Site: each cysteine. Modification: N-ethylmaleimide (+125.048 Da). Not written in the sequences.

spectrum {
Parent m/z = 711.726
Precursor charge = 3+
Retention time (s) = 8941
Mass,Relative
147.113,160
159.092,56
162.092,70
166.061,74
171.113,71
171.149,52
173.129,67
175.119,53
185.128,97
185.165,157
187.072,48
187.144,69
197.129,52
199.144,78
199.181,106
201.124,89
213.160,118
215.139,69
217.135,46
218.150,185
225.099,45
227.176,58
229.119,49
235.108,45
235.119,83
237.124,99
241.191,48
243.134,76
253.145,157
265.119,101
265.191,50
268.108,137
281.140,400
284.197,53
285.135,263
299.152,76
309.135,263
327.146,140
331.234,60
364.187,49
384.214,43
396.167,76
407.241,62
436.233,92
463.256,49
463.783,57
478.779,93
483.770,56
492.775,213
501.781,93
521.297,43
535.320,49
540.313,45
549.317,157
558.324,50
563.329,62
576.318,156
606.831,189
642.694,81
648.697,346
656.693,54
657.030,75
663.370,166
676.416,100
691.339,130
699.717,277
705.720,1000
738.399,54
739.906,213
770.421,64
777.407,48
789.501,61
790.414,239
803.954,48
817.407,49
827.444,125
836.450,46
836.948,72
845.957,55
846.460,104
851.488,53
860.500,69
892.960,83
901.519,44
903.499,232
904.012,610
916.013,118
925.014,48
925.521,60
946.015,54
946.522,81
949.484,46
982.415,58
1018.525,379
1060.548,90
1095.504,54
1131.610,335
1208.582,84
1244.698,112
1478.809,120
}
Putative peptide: [Acetyl]-FHSLKPHLLDIVDNMLAK
Probability: 60%
Fragment ions: 147.11 -> y1+, 162.09 -> a1+, 185.13 -> internal LA, 185.17 -> internal IV-CO, 199.18 -> internal LL-CO, 201.12 -> y2-NH3+, 213.16 -> internal IV, 218.15 -> y2+, 225.10 -> internal HS, 227.18 -> internal LL, 229.12 -> internal LD, 235.12 -> internal PH, 299.15 -> a2+, 309.14 -> b2-H2O+, 327.15 -> b2+, 331.23 -> y3+, 396.17 -> b3-H2O+, 436.23 -> b7-H2O++, 492.78 -> b8-H2O++, 501.78 -> b8++, 549.32 -> b9-H2O++, 558.32 -> b9++, 576.32 -> y5+, 606.83 -> b10-H2O++, 648.70 -> y17+++, 663.37 -> b11-H2O++, 691.34 -> y6+, 705.72 -> precursor-H2O+++, 739.91 -> y13++, 770.42 -> b13-H2O++, 790.41 -> y7+, 803.95 -> y14++, 827.44 -> b14-H2O++, 836.45 -> b14++, 836.95 -> b14++ isotope, 851.49 -> y15-H2O++, 860.50 -> y15++, 892.96 -> b15-H2O++, 903.50 -> y8+, 904.01 -> y16++, 1018.53 -> y9+, 1131.61 -> y10+, 1244.70 -> y11+, 1478.81 -> y13+

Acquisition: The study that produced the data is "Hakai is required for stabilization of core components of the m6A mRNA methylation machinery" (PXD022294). The sample was obtained from Drosophila melanogaster. Sample conditions: strain: S2R+; material: cells; silac mix: Hakai knockdown (heavy) vs lacZ control knockdown (light), forward. Enzyme used for proteolysis: trypsin. Note that the data were acquired on Q Exactive Plus with HCD fragmentation.